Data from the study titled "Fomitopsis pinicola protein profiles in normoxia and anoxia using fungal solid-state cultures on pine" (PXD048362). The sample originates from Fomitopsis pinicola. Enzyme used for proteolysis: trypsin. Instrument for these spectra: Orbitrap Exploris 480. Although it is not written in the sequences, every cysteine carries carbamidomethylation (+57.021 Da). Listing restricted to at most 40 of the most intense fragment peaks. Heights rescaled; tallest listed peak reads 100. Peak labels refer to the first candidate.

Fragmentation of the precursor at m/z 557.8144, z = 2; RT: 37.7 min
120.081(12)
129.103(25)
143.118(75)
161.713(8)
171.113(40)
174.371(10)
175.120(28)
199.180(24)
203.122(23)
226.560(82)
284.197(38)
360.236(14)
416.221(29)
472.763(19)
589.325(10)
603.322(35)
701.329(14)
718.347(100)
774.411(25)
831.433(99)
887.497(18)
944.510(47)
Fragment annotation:
m/z 718.35: y6
m/z 831.43: y7
m/z 143.12: a2
m/z 944.51: y8
m/z 171.11: b2
m/z 284.20: b3
m/z 603.32: y5
m/z 416.22: y7++
m/z 175.12: y1
m/z 472.76: y8++
m/z 701.33: y6-NH3
m/z 360.24: y3
Suggested sequence: GLLLDNEGKR - almost certain, 99%
Modified residues: none
Elemental formula: C47H83N15O16
Precursor mass error: +0.0 ppm
Intensity explained: 69%
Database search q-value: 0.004
Observed mass: 1113.614 Da
Peptide ends: one end was not made by the enzyme
Order taken from the database: G1-L2, N6-E7, G8-K9